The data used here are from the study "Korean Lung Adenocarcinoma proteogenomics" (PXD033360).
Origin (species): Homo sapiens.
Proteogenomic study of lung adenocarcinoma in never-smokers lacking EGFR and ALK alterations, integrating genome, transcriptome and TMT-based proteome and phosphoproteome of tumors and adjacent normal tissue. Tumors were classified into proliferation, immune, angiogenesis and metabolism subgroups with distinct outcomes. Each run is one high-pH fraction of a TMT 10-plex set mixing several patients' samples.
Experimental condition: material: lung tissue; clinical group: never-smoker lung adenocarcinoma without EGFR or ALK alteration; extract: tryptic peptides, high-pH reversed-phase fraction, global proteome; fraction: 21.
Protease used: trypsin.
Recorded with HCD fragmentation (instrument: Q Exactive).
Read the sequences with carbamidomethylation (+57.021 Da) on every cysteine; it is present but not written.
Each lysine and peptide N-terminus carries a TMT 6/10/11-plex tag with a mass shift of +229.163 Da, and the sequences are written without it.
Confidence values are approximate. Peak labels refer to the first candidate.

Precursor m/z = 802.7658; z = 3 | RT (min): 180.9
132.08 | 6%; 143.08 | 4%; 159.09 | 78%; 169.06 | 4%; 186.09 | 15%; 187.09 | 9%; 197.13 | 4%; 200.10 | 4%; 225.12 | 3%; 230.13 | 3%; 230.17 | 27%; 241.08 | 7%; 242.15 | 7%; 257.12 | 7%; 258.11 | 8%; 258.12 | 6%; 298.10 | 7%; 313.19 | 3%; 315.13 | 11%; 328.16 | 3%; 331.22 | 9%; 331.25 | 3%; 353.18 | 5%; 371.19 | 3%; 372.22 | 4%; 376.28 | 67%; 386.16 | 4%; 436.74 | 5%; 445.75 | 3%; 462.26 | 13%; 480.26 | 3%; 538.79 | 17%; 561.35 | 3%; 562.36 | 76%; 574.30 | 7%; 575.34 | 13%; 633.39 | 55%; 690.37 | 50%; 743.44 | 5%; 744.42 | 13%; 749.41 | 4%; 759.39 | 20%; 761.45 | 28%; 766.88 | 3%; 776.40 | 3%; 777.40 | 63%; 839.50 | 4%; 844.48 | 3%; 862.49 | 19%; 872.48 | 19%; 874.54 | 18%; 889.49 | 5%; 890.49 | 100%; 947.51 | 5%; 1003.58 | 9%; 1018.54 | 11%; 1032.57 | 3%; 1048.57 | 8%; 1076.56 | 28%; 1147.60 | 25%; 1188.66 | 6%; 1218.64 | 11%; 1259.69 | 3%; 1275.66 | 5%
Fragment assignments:
* 376.28 = y1 +K
* 562.36 = y2 +W
* 633.39 = y3 +A
* 761.45 = y4 +Q
* 874.54 = y5 +L
* 1003.58 = y6 +E
* 1188.66 = y8 +GQ
* 1259.69 = y9 +A
* 331.22 = b1 +T
* 462.26 = b2 +M
* 575.34 = b3 +L
* 690.37 = b4 +D
* 777.40 = b5 +S
* 890.49 = b6 +L
* 1076.56 = b7 +W
* 1147.60 = b8 +A
* 1218.64 = b9 +A
* 1275.66 = b10 +G
* 743.44 = y4-H2O
* 744.42 = y4-NH3
* 759.39 = b5-H2O
* 872.48 = b6-H2O
* 749.41 = a5
* 862.49 = a6
* 1048.57 = a7
* 143.08 = int. AA
* 186.09 = int. GQ
* 200.10 = int. QA
* 230.13 = int. WA-CO
* 242.15 = int. LQ
* 257.12 = int. AGQ
* 258.11 = int. QE
* 258.12 = int. WA
* 313.19 = int. LQA
* 315.13 = int. GQE
* 328.16 = int. AAGQ
* 353.18 = int. QEL-H2O
* 371.19 = int. QEL
* 386.16 = int. AGQE
* 159.09 = imm. W
* 230.17 = tag ion
Candidates, best first:
* TMLDSLWAAGQELQAWK	very strong
Modifications: only the fixed ones; Formula: C104[13C]8H174N24[15N]2O30S; Calculated monoisotopic mass: 2405.2819 Da; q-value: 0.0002; Source protein: Triokinase/FMN cyclase (TKFC, Q3LXA3); Location: 494-510; Species: Homo sapiens; Observed mass: 2405.276 Da; Order taken from the database: none